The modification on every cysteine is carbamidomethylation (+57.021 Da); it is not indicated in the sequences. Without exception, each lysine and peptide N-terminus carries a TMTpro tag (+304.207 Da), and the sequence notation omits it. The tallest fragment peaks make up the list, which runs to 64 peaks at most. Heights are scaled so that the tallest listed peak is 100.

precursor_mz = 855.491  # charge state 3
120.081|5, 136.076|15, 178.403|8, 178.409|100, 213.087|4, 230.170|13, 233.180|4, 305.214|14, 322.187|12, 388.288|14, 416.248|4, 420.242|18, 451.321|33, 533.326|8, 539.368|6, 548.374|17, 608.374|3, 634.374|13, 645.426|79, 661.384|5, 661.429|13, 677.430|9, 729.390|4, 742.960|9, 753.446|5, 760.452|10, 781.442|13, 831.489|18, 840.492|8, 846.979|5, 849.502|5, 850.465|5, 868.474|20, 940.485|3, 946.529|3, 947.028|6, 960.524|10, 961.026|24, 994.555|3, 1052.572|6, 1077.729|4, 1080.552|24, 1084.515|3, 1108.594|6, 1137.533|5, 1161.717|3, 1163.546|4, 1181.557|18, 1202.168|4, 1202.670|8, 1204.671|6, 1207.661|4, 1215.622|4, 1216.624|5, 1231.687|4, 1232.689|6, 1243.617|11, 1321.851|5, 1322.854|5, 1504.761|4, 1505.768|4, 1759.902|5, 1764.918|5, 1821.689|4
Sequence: DITFSPDYPFKPPK
Certainty: 0.99
Molecular formula: C104[13C]21H189N19[15N]6O31; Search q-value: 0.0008; Protein's organism: Homo sapiens; Peptide ends: one end was not made by the enzyme; Residues the ladder does not order: P6-D7, P9-F10
Fragment ions: [(451.32, "y1+ +K"), (548.37, "y2+ +P"), (645.43, "y3+ +P"), (1077.73, "y4+ +K"), (539.37, "y4++"), (1321.85, "y6+ +PF"), (661.43, "y6++"), (742.96, "y7++ +Y"), (420.24, "b1+ +D"), (533.33, "b2+ +I"), (634.37, "b3+ +T"), (781.44, "b4+ +F"), (868.47, "b5+ +S"), (1080.55, "b7+ +PD"), (1243.62, "b8+ +Y"), (960.52, "b11++ +PFK"), (840.49, "y9-NH3++"), (850.47, "b5-H2O+"), (753.45, "a4+"), (1215.62, "a8+"), (213.09, "int(PD)"), (677.43, "int(PFK)"), (1052.57, "int(PDYPFK)"), (120.08, "imm(F)"), (136.08, "imm(Y)"), (305.21, "intact tag"), (1216.62, "a8+ M+1"), (1322.85, "y6+ M+1")]

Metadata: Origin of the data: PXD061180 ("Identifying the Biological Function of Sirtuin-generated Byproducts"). Organism(s): Homo sapiens. The study asks whether O-acetyl-ADP-ribose, a byproduct of sirtuin deacetylation, and related metabolites bind proteins. HCT116 cell lysates were treated with water or each metabolite, heated over a temperature gradient, and the soluble proteome was quantified in one TMTpro multiplex using a proteome integral solubility (PISA) assay. The runs are basic reversed-phase fractions of that single multiplex. Sample details: strain: HCT116; material: cell lysate; extract: soluble fraction after 48-58 °C heat gradient; multiplexed treatments: water control, O-acetyl-ADP-ribose, ADP-ribose, nicotinamide, NAD, AMP (1 mM each). Protease used: trypsin. Setup: Orbitrap Fusion Lumos, HCD.